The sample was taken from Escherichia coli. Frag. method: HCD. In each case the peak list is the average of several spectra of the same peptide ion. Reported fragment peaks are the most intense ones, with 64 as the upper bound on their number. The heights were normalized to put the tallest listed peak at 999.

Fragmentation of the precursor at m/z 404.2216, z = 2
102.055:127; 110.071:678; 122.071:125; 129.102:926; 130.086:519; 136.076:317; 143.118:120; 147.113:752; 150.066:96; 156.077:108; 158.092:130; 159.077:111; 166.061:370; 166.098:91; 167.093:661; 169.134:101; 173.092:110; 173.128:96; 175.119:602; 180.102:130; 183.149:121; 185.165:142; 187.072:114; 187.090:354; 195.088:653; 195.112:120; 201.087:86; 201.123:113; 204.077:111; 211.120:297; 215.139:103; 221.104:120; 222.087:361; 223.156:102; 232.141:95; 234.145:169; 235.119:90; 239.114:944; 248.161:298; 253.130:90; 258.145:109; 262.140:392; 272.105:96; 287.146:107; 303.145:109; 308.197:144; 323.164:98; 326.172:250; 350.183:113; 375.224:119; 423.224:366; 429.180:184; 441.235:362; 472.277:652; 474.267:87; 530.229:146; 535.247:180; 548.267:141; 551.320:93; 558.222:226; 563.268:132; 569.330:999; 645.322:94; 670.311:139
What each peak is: 569.33 y5+, 239.11 b2+, 129.10 y1-H2O+, 147.11 y1+, 110.07 imm H, 472.28 y4+, 130.09 y1-NH3+, 262.14 y2+, 423.22 internal-PPLD, 211.12 a2+, 326.17 internal-PLD, 308.20 internal-PPL, 221.10 b2-H2O+, 375.22 y3+, 551.32 y5-H2O+
Suggested sequence: THPPLDK (prob. 0.99)
Modifications: none
Calculated mass: 806.4287 Da
Explained intensity: 45%
Organism: Escherichia coli